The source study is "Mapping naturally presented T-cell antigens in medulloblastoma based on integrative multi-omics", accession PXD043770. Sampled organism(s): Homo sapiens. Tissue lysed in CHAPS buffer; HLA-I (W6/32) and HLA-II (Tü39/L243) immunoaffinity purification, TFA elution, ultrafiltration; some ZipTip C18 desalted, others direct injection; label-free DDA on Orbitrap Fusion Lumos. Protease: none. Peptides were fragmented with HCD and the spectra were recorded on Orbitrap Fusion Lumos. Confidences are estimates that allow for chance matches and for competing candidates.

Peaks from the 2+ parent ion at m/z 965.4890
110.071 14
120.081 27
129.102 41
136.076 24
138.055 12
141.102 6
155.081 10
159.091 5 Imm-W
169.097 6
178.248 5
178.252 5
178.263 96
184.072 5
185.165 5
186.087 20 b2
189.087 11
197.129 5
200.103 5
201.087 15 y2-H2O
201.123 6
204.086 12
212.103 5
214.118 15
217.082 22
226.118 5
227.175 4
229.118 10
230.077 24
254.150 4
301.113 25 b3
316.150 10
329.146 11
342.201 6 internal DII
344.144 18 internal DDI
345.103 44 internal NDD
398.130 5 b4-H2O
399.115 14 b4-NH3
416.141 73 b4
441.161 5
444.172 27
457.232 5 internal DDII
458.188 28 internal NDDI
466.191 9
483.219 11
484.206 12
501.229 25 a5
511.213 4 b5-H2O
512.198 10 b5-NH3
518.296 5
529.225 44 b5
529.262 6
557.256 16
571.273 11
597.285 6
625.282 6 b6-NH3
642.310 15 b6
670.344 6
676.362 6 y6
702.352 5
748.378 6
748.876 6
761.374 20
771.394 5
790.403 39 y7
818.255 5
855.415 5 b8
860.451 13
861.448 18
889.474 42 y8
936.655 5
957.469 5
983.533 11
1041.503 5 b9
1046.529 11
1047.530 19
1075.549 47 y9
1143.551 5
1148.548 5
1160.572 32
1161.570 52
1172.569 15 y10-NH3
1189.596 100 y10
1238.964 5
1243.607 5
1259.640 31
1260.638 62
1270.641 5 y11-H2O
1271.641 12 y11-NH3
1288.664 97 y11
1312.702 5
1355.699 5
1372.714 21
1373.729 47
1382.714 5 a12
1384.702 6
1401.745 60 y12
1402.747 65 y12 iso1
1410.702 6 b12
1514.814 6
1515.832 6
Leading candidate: ANDDIIVNWVNRTLSEA, 0.99
Elemental formula: C83H132N24O29; Bond coverage: 11 of 16; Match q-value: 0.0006; Source protein: Plastin-3 (PLS3, P13797); Protein's organism: Homo sapiens; Precursor neutral mass: 1928.963 Da